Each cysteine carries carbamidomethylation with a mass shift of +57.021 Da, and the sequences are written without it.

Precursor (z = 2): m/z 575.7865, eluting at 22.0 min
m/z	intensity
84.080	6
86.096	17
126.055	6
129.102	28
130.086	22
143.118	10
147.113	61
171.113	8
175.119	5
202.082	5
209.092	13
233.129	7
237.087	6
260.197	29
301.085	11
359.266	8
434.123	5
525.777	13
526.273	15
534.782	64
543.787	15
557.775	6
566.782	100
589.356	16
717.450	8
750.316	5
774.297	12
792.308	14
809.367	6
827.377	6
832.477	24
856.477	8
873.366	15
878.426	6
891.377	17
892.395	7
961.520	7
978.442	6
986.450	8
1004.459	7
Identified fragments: 147.11 is y(1) +K, 260.20 is y(2) +I, 359.27 is y(3) +V, 589.36 is y(5) +TE, 717.45 is y(6) +K, 832.48 is y(7) +D, 961.52 is y(8) +E, 434.12 is b(3) +(ac)-M(ox)ED, 792.31 is b(6) +KTE, 891.38 is b(7) +V, 1004.46 is b(8) +I, 129.10 is y(1)-18, 130.09 is y(1)-17, 301.09 is b(2)-18, 774.30 is b(6)-18, 827.38 is b(7)-64, 873.37 is b(7)-18, 986.45 is b(8)-18, 543.79 is precursor-64^2, 566.78 is precursor-18^2, 84.08 is immonium K-17, 86.10 is immonium L/I
Assignment: (ac)-M(ox)EDKTEVIK (highly likely)
Modifications: acetylation on the N-terminus and oxidation on M1; Chemical formula: C48H83N11O19S; Share of listed intensity explained: 69%; Bond coverage: 7 of 8; Neutral mass: 1149.558 Da; Order not fixed by the main ion series: T5-E6

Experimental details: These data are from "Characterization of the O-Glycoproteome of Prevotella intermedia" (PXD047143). This one is from Prevotella intermedia ATCC 25611 = DSM 20706. Proteins were subjected to digestion with trypsin. The experiment used Orbitrap Fusion Lumos as its mass spectrometer.